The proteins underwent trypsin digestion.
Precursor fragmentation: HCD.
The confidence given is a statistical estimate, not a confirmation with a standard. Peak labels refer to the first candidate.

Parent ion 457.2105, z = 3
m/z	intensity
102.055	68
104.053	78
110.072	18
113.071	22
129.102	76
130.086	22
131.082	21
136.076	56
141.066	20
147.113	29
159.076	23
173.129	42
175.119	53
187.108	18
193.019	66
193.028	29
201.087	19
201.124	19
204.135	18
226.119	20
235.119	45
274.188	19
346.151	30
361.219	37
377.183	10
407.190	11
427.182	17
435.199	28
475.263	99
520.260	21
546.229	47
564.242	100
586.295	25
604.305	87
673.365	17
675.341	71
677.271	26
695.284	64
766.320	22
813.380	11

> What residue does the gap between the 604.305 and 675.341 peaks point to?
Spacing 71.036 -> alanine (A), residue mass 71.037.

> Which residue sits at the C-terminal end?
Arginine [R].

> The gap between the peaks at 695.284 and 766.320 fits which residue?
The difference is 71.036, which corresponds to alanine (A), residue mass 71.037.

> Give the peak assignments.
immonium E 102.055; immonium M 104.053; immonium H 110.072; y1 175.119; int. SV 187.108; int. EA 201.087; b2 235.119; y2 274.188; b3-18 346.151; y3 361.219; int. PEAE 427.182; b4 435.199; y4 475.263; b5-18 546.229; b5 564.242; y5-18 586.295; y5 604.305; y6 675.341; b6-18 677.271; b6 695.284; b7 766.320

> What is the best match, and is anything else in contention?
HPEAEMAQ(deam)NSVR (prob. 0.95)

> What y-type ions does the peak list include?
y1, y2, y3, y4, y5 and y6.

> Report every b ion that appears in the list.
b2, b4, b5, b6 and b7.